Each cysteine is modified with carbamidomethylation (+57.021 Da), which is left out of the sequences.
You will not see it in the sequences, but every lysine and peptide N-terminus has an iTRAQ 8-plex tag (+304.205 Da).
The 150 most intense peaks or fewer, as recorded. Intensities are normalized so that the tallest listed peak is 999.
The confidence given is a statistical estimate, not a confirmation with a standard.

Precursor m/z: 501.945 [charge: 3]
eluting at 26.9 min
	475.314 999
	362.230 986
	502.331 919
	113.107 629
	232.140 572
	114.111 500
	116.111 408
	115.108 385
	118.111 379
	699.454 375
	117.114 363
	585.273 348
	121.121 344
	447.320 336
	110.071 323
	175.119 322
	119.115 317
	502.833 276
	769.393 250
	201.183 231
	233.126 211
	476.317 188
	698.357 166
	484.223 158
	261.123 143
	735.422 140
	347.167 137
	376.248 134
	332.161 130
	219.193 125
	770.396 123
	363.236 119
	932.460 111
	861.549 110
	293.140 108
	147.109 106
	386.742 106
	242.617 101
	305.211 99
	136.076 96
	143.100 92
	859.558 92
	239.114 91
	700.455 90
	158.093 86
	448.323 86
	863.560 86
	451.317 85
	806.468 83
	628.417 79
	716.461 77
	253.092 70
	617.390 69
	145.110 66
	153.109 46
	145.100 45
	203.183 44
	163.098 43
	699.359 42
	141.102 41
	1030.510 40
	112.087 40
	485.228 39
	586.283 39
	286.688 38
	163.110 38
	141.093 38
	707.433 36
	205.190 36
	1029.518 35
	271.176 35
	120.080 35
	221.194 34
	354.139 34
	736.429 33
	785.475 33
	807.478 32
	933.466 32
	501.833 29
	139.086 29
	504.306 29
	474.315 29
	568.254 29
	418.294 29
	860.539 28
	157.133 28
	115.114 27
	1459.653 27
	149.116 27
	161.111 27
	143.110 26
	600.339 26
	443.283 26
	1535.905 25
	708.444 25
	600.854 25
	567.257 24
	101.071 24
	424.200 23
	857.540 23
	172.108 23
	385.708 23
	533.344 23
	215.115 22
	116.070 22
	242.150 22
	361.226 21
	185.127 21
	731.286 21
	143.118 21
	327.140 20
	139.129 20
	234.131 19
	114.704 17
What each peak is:
175.119 → y1 +R
232.140 → y2 +G
347.167 → y3 +D
484.223 → y4 +H
242.617 → y4^2
585.273 → y5 +T
293.140 → y5^2
698.357 → y6 +I
769.393 → y7 +A
932.460 → y8 +Y
1029.518 → y9 +P
362.230 → b1 +G
475.314 → b2 +I
735.422 → b4 +PY
806.468 → b5 +A
158.093 → y1-NH3
215.115 → y2-NH3
567.257 → y5-H2O
568.254 → y5-NH3
447.320 → a2
157.133 → int. AI-CO
185.127 → int. AI
233.126 → int. PY-CO
239.114 → int. TH
253.092 → int. HD
261.123 → int. PY
332.161 → int. PYA
354.139 → int. THD
110.071 → imm. H
112.087 → imm. R-NH3
136.076 → imm. Y
305.211 → intact tag
113.107 → reporter ion
114.111 → reporter ion
115.108 → reporter ion
115.114 → reporter ion
116.111 → reporter ion
117.114 → reporter ion
118.111 → reporter ion
119.115 → reporter ion
121.121 → reporter ion
234.131 → int. PY-CO 13C
363.236 → b1 13C
448.323 → a2 13C
476.317 → b2 13C
485.228 → y4 13C
699.359 → y6 13C
736.429 → b4 13C
770.396 → y7 13C
807.478 → b5 13C
933.466 → y8 13C
Putative IDs:
1. GIPYAITHDGR (99%)
Modifications: only the fixed ones | Formula: C60[13C]7H106N19[15N]O19 | Backbone bonds with an ion: 10 of 10 | Stretches of unproven order: none

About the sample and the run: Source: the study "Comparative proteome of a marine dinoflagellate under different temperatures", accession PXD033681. The sample comes from Prorocentrum donghaiense. The sample: material: cells; medium: K medium in filtered seawater (30 psu); itraq mix: 19, 22, 25 and 28 °C, two biological replicates each. The protein sample was treated with trypsin for digestion. Recorded with HCD fragmentation (instrument: Q Exactive).